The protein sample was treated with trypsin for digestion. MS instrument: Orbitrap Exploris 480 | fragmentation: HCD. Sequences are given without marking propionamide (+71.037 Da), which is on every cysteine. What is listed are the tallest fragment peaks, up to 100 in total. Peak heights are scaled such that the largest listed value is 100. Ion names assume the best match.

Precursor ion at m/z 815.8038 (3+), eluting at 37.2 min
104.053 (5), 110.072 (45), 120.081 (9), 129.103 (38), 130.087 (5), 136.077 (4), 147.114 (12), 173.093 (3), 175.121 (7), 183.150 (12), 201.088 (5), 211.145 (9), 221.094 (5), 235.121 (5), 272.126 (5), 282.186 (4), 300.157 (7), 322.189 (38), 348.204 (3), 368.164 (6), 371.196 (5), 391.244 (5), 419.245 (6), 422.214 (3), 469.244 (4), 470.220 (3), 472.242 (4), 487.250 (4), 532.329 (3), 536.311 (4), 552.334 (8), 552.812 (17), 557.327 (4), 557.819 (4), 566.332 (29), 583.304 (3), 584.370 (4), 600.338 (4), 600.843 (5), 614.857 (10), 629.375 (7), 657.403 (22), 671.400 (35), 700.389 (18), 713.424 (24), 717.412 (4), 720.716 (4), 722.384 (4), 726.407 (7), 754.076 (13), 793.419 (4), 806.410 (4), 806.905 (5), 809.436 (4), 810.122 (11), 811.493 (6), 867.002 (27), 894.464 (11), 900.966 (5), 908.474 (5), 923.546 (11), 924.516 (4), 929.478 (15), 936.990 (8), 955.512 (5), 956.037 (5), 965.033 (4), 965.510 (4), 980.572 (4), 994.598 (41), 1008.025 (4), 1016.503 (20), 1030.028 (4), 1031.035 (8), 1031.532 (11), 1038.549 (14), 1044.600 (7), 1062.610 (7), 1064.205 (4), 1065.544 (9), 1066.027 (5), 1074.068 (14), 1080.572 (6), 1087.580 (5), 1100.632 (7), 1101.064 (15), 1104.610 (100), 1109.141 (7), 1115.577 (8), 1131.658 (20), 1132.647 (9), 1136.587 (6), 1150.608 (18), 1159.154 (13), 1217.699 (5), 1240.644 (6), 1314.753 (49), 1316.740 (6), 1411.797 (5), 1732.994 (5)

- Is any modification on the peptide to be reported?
  Nope.

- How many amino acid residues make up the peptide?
  Peptide length = 22 residues.

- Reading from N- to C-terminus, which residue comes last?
  R, that is, arginine.

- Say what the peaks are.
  {"175.121": "y1+", "322.189": "y2+", "793.419": "y7+", "894.464": "y8+", "1104.610": "y10+", "552.812": "y10++", "1217.699": "y11+", "1314.753": "y12+", "726.407": "y13++", "1732.994": "y16+", "867.002": "y16++", "1044.600": "y19++", "1159.154": "y21++", "487.250": "b4+", "600.338": "b5+", "713.424": "b6+", "923.546": "b8+", "994.598": "b9+", "1131.658": "b10+", "566.332": "b10++", "614.857": "b11++", "671.400": "b12++", "1062.610": "b20++", "1087.580": "y10-NH3+", "600.843": "y11-NH3++", "717.412": "y13-H2O++", "469.244": "b4-H2O+", "470.220": "b4-NH3+", "235.121": "b4-H2O++", "583.304": "b5-NH3+", "348.204": "b6-H2O++", "557.327": "b10-H2O++", "557.819": "b10-NH3++", "810.122": "p-NH3+++", "183.150": "int. IP-CO", "211.145": "int. IP", "371.196": "int. QEL", "419.245": "int. PLAH", "472.242": "int. TQEL", "110.072": "immonium H", "120.081": "immonium F"}

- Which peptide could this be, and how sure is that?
  KTQELIPLAHPIPLTSVAVDFR, probability 0.99

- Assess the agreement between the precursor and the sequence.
  Expected m/z 815.8003; deviation +4.3 ppm.

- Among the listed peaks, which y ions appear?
  y1, y2, y7, y8, y10, y11, y12, y13, y16, y19 and y21.